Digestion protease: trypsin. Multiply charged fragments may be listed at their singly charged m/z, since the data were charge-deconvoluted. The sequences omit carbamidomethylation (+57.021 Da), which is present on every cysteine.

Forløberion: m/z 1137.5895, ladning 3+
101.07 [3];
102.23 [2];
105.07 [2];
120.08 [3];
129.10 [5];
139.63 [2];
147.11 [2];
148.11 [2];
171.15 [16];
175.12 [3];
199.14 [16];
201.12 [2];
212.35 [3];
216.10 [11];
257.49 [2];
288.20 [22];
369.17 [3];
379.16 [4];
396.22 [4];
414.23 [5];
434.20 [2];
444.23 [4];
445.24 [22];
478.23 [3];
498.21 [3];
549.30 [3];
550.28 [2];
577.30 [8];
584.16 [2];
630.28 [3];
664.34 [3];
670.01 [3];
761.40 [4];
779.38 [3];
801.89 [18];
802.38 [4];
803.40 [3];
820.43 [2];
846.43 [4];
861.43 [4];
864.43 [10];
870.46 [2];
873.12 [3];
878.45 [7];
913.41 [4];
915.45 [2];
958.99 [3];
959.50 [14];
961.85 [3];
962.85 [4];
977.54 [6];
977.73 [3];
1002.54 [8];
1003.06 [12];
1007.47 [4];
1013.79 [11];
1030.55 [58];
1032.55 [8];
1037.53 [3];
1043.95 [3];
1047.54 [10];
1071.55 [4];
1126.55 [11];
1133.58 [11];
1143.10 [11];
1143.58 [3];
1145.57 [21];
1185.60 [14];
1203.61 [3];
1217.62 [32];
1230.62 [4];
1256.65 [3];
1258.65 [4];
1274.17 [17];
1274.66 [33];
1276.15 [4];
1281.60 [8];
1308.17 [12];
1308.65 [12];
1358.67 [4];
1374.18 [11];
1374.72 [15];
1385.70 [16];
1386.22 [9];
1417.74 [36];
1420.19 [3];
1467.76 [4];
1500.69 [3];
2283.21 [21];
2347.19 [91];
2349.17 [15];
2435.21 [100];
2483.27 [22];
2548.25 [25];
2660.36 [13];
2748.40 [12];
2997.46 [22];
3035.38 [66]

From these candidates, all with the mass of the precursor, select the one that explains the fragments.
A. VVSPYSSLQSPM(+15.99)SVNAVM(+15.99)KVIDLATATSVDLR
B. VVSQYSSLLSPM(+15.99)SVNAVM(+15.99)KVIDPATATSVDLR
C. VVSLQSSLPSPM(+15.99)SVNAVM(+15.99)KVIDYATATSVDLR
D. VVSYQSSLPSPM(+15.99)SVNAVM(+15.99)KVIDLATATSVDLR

Answer: B

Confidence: 0.98
Peak assignments: 101.07 immonium Q, 171.15 a2, 175.12 y1, 199.14 b2, 288.20 y2, 379.16 int SQY, 396.22 b4-H2O, 414.23 b4, 478.23 int VSQY, 549.30 a5, 577.30 b5, 664.34 b6, 761.40 y7, 846.43 b8-H2O, 864.43 b8, 958.99 y18++, 959.50 b9-H2O, 977.54 b9, 1030.55 y10, 1047.54 b10-NH3, 1071.55 y30+++, 1133.58 b21++, 1145.57 y11, 1217.62 y23++, 1230.62 b23-H2O++, 1258.65 y12, 1274.17 y24++, 1274.66 y24++ isotope, 1308.65 b12, 1417.74 y27++, 2347.19 y22, 2660.36 y25